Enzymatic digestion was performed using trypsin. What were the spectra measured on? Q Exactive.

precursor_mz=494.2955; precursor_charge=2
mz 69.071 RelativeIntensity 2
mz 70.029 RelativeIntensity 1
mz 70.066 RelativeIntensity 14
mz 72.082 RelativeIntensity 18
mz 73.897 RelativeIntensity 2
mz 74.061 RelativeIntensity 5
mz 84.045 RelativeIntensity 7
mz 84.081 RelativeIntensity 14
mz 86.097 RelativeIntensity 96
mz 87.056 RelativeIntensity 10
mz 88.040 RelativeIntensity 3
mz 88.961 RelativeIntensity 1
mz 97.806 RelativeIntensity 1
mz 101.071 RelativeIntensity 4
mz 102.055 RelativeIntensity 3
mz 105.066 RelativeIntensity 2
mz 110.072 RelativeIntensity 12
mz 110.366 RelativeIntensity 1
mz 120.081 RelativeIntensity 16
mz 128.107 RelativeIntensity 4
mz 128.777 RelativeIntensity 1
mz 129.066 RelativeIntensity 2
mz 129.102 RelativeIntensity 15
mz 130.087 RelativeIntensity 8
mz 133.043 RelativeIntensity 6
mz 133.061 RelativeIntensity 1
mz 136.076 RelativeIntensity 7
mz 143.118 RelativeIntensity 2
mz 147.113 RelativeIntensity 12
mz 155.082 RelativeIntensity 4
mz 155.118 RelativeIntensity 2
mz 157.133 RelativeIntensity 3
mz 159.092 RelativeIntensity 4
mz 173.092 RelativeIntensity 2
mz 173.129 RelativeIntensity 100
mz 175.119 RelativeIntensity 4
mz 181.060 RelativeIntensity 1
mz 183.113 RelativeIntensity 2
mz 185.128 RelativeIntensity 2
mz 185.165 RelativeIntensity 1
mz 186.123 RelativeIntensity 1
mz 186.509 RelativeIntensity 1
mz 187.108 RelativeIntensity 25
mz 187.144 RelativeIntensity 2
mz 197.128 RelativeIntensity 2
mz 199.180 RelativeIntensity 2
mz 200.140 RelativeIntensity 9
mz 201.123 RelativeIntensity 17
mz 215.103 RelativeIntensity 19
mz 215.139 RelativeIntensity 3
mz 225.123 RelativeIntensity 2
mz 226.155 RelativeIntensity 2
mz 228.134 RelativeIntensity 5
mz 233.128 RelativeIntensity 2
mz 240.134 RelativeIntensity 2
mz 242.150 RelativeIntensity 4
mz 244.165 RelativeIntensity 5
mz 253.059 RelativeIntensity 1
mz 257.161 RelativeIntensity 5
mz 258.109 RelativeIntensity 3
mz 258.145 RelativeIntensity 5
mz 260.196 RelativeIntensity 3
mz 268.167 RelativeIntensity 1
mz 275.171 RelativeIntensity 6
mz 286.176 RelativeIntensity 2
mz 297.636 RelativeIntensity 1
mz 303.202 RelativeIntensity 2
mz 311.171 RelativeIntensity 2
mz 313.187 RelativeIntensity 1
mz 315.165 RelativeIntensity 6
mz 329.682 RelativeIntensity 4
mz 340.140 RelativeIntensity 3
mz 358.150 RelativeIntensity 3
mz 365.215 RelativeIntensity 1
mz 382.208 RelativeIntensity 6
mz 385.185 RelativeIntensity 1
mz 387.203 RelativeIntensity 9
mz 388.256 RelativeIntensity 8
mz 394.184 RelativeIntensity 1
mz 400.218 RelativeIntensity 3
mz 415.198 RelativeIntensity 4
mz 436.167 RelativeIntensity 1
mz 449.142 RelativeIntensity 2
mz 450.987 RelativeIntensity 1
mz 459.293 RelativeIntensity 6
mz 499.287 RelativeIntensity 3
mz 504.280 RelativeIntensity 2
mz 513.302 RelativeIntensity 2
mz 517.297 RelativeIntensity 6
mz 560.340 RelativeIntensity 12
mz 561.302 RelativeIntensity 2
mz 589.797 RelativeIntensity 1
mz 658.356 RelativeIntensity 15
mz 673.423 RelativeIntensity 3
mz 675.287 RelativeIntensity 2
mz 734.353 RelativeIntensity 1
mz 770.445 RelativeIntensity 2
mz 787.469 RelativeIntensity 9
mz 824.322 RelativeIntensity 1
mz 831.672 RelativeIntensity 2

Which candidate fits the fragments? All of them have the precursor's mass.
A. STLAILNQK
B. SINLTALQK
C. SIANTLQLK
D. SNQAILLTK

It's B: SINLTALQK. The counts of b and y ions that match are 2 for A, 9 for B, 5 for C and 1 for D.

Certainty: high, 99%
Assignments: imm T 74.06, imm Q-NH3 84.05, imm K-NH3 84.08, imm L/I 86.10, imm N 87.06, imm Q 101.07, y1-H2O 129.10, y1-NH3 130.09, y1 147.11, internal TA-H2O 155.08, internal AL-CO 157.13, internal TA 173.09, a2 173.13, b2-H2O 183.11, internal AL 185.13, internal LT-CO 187.14, internal LT-H2O 197.13, internal IN-CO 200.14, b2 201.12, internal LT 215.14, internal IN 228.13, internal LQ 242.15, y2-H2O 257.16, y2-NH3 258.15, internal LTA-H2O 268.17, y2 275.17, internal LTA 286.18, internal ALQ 313.19, b3 315.17, y3 388.26, internal NLTA 400.22, y4 459.29, y5 560.34, y6 673.42, y7-NH3 770.45, y7 787.47